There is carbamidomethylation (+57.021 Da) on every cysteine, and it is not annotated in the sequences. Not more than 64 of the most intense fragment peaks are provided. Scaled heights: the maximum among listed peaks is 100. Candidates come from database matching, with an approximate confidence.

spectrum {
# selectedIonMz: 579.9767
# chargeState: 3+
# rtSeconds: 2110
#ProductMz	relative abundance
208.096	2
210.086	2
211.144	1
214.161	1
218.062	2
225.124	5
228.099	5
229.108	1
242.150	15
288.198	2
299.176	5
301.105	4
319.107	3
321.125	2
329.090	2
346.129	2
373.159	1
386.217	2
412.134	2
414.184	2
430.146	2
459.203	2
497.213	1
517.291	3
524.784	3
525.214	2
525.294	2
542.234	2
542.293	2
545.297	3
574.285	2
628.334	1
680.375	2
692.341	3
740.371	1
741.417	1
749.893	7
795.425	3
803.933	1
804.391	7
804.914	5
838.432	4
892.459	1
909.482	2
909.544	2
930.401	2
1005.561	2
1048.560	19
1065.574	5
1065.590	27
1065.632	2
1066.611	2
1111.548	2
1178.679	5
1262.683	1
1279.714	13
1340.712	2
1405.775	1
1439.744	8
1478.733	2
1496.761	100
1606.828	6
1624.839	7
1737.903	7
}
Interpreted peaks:
386.217 y3 +PNR
741.417 y6 +QAR
1065.590 y9 +PIN
1178.679 y10 +I
1279.714 y11 +T
1439.744 y12 +C
1496.761 y13 +G
1624.839 y14 +Q
242.150 b2 +IQ
299.176 b3 +G
459.203 b4 +C
525.294 y4-NH3
838.432 y7-NH3
1048.560 y9-NH3
524.784 y9-NH3++
1262.683 y11-NH3
740.371 y13-NH3++
1606.828 y14-H2O
804.391 y14-NH3++
225.124 b2-NH3
542.234 b5-H2O
211.144 internal-IP
218.062 internal-GC
319.107 internal-GCT
Suggested sequence: IQGCTIPINQARPNR (confidence 99%)
Modifications: only the fixed ones | Elemental formula: C72H124N26O22S | Monoisotopic mass: 1736.9104 Da | Mass error: -1.2 ppm | Share of listed intensity explained: 71% | Bond coverage: 8 of 14 | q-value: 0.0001 | Order not fixed by the main ion series: P7-N9, Q10-R12, P13-R15

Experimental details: Sample: Oncorhynchus mykiss. Experimental condition: material: posterior intestinal mucosa; treatment: mock exposure (sterile tryptic soya broth); time: 3 days post exposure; extract: FASP tryptic digest. Proteolysis: trypsin. Instrument for these spectra: TripleTOF 5600.